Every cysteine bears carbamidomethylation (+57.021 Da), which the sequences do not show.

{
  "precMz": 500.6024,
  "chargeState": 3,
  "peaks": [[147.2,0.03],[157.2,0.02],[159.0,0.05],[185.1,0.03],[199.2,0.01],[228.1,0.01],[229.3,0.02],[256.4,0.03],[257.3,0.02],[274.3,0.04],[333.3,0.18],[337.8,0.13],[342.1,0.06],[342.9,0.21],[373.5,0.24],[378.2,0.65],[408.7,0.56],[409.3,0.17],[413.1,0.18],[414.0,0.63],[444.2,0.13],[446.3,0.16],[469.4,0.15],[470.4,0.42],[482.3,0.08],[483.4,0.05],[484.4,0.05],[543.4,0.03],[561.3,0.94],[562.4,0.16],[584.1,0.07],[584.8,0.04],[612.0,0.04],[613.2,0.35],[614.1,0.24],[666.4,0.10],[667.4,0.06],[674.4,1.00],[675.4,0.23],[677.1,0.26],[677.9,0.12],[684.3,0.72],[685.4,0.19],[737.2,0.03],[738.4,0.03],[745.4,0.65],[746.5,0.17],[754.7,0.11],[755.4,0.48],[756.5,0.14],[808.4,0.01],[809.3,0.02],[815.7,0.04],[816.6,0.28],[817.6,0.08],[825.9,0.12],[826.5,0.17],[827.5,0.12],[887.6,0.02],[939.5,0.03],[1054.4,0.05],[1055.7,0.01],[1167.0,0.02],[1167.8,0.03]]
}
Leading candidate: WSPELAAALDLWK
Conf.: 99%
Mods: none
Elemental formula: C72H106N16O19
Theoretical neutral mass: 1498.7820 Da
Mass error: +2.2 ppm
Explained intensity: 81%
Cleavages seen: 9 of 12
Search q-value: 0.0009
Precursor neutral mass: 1498.785 Da
Residues the ladder does not order: W1-S2, P3-L5
Fragment assignments:
y1: 147.2
b2: 274.3
y2: 333.3
y5 2+: 337.8
b6 2+: 342.9
y6 2+: 373.5
b7 2+: 378.2
y7 2+: 408.7
b8 2+: 414.0
y8 2+: 444.2
y3: 446.3
b9 2+: 470.4
b4-H2O: 482.3
y4-H2O: 543.4
y4: 561.3
y4 isotope: 562.4
b5: 613.2
b6-H2O: 666.4
b6-H2O isotope: 667.4
y5: 674.4
y5 isotope: 675.4
b6: 684.3
b6 isotope: 685.4
y6: 745.4
y6 isotope: 746.5
b7: 755.4
b7 isotope: 756.5
y7: 816.6
y7 isotope: 817.6
b8: 826.5
y8: 887.6
b9: 939.5
b11: 1167.8

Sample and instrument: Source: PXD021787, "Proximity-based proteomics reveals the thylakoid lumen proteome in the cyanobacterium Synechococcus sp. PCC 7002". Species in the dataset: Synechococcus sp. and Picosynechococcus sp. PCC 7002. Sample conditions: strain: PCC 7002; material: cells; medium: A+ medium, 37 °C, continuous light; treatment: biotin-phenol 2.5 mM 30 min then H2O2 10 mM 1 min (APEX2 labelling); extract: streptavidin enrichment of biotinylated proteins, on-bead trypsin digest. Protein digestion was performed with trypsin. Measured on Q Exactive HF-X. The fragment scans are low resolution (about ±0.5 m/z).